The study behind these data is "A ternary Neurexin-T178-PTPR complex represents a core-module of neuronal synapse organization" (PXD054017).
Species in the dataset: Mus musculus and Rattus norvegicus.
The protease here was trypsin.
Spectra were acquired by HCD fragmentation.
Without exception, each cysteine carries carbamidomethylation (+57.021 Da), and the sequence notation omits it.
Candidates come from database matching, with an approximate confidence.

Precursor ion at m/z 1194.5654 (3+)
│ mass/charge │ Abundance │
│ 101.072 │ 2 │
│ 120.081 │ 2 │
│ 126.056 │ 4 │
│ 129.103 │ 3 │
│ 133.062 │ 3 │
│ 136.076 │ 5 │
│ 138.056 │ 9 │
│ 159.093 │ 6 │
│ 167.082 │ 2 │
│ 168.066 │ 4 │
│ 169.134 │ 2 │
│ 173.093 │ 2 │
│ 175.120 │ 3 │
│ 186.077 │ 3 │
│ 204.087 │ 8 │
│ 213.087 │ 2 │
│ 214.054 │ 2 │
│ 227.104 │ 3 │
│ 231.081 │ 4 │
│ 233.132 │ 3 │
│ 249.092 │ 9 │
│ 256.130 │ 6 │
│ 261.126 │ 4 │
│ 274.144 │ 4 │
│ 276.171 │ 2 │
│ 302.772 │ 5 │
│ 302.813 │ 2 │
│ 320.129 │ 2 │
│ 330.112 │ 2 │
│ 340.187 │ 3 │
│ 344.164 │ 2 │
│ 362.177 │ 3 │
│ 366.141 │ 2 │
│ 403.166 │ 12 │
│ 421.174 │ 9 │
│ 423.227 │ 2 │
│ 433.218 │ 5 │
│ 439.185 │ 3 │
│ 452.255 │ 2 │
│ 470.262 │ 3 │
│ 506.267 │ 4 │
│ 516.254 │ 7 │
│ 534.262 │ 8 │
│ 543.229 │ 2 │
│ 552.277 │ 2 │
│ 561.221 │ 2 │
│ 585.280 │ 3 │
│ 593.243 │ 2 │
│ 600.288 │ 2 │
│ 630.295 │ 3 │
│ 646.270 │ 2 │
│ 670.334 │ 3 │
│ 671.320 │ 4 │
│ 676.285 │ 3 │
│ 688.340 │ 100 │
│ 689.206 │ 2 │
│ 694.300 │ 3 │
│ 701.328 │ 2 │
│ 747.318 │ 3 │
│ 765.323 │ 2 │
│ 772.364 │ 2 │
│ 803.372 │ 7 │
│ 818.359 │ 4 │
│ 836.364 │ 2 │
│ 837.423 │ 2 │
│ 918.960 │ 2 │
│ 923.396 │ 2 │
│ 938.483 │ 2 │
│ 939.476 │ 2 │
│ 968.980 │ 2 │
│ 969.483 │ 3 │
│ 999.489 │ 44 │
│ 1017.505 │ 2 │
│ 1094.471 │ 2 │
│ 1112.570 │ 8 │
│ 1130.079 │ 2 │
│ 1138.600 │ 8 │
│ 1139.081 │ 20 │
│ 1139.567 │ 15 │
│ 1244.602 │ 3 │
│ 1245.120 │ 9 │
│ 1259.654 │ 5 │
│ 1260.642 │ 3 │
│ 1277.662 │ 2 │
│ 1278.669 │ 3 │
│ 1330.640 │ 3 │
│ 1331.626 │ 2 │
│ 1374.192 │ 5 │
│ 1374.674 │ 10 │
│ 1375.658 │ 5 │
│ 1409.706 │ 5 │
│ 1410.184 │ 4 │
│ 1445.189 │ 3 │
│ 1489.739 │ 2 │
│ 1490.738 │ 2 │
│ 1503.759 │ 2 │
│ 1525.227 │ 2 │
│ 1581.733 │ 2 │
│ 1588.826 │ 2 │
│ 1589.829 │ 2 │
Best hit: TATM[Oxidation]LCAASGNPDPEITWFKDFLPVDPSASNGR
How sure: 99%
Formula: C156H237N41O52S2
Theoretical neutral mass: 3580.6603 Da
Precursor error: +3.9 ppm
Bond coverage: 19 of 32
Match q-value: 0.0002
Fragment annotation:
175.120: y1
433.218: y4
688.340: y7
803.372: y8
999.489: y10
1112.570: y11
1259.654: y12
1374.674: y13
968.980: y17 2+
1138.600: y20 2+
1244.602: y22 2+
173.093: b2
274.144: b3
421.174: b4
534.262: b5
694.300: b6
765.323: b7
836.364: b8
923.396: b9
1094.471: b11
670.334: y7-H2O
671.320: y7-NH3
1130.079: y20-NH3 2+
256.130: b3-H2O
403.166: b4-H2O
470.262: b5-CH4SO
516.254: b5-H2O
630.295: b6-CH4SO
676.285: b6-H2O
701.328: b7-CH4SO
747.318: b7-H2O
818.359: b8-H2O
1581.733: b16-CH4SO
1331.626: b24-H2O 2+
506.267: a5
213.087: int. PD
227.104: int. PE
231.081: int. TM[Oxidation]-H2O
233.132: int. M[Oxidation]L-CO
249.092: int. TM[Oxidation]
261.126: int. M[Oxidation]L
276.171: int. FK
320.129: int. ATM[Oxidation]
340.187: int. PEI
344.164: int. TM[Oxidation]L-H2O
362.177: int. TM[Oxidation]L
439.185: int. PDPE
120.081: immonium F
159.093: immonium W
969.483: y17 2+ isotope